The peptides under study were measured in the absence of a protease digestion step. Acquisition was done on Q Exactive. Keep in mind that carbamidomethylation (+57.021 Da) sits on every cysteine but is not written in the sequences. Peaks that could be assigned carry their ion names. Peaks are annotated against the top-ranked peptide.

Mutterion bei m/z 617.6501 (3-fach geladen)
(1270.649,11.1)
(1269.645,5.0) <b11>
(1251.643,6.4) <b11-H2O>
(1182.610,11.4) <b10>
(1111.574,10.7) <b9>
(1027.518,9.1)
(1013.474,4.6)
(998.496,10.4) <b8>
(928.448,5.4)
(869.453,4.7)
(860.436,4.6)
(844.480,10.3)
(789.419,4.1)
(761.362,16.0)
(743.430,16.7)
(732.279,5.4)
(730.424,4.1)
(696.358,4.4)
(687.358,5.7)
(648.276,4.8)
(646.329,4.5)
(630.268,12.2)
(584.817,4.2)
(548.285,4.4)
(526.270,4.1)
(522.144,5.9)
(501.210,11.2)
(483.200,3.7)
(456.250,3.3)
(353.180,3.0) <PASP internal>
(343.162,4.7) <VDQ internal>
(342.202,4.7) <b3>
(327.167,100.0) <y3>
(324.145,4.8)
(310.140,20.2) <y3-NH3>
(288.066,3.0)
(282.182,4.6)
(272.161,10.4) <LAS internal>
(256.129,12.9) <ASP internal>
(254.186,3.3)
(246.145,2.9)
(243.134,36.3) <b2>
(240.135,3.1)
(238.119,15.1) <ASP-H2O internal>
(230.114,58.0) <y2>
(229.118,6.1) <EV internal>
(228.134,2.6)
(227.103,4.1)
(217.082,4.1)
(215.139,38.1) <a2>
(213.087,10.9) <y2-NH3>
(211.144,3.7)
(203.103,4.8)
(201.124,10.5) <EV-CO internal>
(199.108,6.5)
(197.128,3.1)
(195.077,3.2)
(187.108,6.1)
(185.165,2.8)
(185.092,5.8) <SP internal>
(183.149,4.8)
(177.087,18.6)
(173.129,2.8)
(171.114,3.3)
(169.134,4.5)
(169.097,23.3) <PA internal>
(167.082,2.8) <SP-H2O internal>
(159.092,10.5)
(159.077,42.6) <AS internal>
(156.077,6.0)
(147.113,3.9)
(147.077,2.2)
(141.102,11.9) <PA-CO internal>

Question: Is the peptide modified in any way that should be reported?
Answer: None to report.

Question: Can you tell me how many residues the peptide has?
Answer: 17 residues.

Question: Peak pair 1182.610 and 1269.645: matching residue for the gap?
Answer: The observed gap, 87.035, agrees with the residue mass of serine (S), 87.032.

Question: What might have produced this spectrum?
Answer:
  IEVDQIYHLASPASPPN (99%)

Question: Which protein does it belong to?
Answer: UDP-glucuronic acid decarboxylase 1 (Uxs1, Q91XL3, Mus musculus), residues 151 to 167.

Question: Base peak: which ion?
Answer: At m/z 327.167 the ion is y3, which denotes the last 3 residues (PPN), charge 1+.